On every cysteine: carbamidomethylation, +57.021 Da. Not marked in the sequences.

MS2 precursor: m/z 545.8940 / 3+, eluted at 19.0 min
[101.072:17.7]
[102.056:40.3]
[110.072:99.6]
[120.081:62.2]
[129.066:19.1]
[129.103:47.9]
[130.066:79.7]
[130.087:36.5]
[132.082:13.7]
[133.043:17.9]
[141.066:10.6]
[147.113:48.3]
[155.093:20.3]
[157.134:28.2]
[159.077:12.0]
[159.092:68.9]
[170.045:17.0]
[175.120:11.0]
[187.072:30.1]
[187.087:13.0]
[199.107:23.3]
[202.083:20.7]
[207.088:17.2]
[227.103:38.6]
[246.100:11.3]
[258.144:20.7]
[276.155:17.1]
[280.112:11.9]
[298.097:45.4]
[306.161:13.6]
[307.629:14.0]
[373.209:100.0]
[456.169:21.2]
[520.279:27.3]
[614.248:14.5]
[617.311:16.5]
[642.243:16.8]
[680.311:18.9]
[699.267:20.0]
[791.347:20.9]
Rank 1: HCTGWGEQCFPEK [99%]
Chemical formula: C70H98N20O22S2
Calculated mass: 1634.6606 Da
Error: -0.3 ppm
Matched intensity: 81%
Cleavages seen: 9 of 12
Peaks accounted for: {"y1 +K": 147.11, "y2 +E": 276.16, "y3 +P": 373.21, "y4 +F": 520.28, "y5 +C": 680.31, "b2 +HC": 298.10, "b4 +TG": 456.17, "b5 +W": 642.24, "b6 +G": 699.27, "y1-H2O": 129.10, "y1-NH3": 130.09, "y2-H2O": 258.14, "y2-NH3^2+": 130.07, "y6-NH3": 791.35, "a5": 614.25, "internal-TG-H2O": 141.07, "internal-TG": 159.08, "internal-GE": 187.07, "internal-PE-CO": 199.11, "internal-PE": 227.10, "Imm-Q": 101.07, "Imm-E": 102.06, "Imm-H": 110.07, "Imm-F": 120.08, "Imm-C(cam)": 133.04, "Imm-W": 159.09}

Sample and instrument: Protein digestion was performed with trypsin. Fragment spectra were generated by HCD and measured on Q Exactive.